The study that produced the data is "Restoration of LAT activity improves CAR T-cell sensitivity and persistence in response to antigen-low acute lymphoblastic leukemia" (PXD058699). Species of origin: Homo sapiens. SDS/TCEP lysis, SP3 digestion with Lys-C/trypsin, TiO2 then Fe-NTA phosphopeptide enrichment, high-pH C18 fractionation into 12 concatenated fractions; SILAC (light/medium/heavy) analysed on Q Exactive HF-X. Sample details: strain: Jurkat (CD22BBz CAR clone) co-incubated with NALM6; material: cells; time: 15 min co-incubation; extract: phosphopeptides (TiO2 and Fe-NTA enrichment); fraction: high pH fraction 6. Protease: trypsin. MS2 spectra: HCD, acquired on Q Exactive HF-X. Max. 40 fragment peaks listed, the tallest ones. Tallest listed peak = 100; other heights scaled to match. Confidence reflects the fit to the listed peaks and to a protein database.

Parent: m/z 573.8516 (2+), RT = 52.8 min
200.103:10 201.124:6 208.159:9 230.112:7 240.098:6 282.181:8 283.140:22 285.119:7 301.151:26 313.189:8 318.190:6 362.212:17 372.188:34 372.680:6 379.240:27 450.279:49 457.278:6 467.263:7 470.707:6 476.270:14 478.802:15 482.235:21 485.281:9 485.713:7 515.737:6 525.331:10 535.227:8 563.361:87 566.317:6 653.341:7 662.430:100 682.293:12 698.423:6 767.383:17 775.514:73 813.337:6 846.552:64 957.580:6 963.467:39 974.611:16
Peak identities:
mz,ion
379.240,y3 +PTR[Label:13C(6)]
450.279,y4 +A
563.361,y5 +L
662.430,y6 +V
775.514,y7 +L
846.552,y8 +A
974.611,y9 +Q
301.151,b3 +ATQ
372.188,b4 +A
362.212,y3-NH3
957.580,y9-NH3
478.802,y9-H2O 2+
283.140,b3-H2O
467.263,b5-H2O
200.103,internal QA
230.112,internal TQ
282.181,internal LAP
313.189,internal QAL
Potential peptides:
#1 ATQALVLAPTR[Label:13C(6)] (99%)
Mods: a heavy SILAC label on R11; Calculated monoisotopic mass: 1145.6864 Da; Backbone bonds with an ion: 7 of 10; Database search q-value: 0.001; Protein match: Eukaryotic initiation factor 4A-I (EIF4A1, P60842); Precursor neutral mass: 1145.689 Da; Stretches of unproven order: A1-T2, P9-R11